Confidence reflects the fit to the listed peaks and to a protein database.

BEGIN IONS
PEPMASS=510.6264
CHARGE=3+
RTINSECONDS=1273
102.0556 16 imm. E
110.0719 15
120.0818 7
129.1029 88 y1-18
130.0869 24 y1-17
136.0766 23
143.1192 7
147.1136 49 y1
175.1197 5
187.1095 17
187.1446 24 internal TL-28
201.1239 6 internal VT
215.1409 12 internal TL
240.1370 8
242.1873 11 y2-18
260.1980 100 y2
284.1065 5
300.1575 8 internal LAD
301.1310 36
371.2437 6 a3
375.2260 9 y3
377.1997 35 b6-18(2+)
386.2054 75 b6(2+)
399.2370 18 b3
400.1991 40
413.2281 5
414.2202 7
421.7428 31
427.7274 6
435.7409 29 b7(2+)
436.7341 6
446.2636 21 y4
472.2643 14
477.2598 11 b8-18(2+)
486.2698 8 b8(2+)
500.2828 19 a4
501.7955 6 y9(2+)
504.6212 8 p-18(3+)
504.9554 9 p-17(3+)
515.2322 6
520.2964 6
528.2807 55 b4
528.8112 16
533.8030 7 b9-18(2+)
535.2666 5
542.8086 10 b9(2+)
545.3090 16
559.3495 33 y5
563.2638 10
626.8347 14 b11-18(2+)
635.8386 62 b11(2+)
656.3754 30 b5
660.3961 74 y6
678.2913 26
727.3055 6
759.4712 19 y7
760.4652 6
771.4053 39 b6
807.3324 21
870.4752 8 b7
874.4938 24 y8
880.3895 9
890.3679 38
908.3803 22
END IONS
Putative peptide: RELEKDVTLADLK [0.99]
PTMs: none
Elemental formula: C66H116N18O23
Explained intensity: 70%
Bonds covered: 10 of 12
Protein match: Homocysteine biosynthesis enzyme sulfur-incorporation domain-containing protein (C3Y92_19940, A0A4P6HRB6)
Position in protein: 146-158
Order not fixed by the main ion series: R1-L3

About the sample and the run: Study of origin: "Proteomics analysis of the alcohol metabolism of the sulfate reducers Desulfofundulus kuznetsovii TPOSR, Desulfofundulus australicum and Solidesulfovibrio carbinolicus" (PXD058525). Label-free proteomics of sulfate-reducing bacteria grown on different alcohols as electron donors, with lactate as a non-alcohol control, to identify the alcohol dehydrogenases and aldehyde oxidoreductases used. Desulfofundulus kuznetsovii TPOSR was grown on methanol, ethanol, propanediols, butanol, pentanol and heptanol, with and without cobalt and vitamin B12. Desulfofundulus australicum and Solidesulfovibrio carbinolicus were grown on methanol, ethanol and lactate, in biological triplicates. The proteins underwent trypsin digestion. Instrument: Orbitrap Exploris 480 (fragmentation by HCD).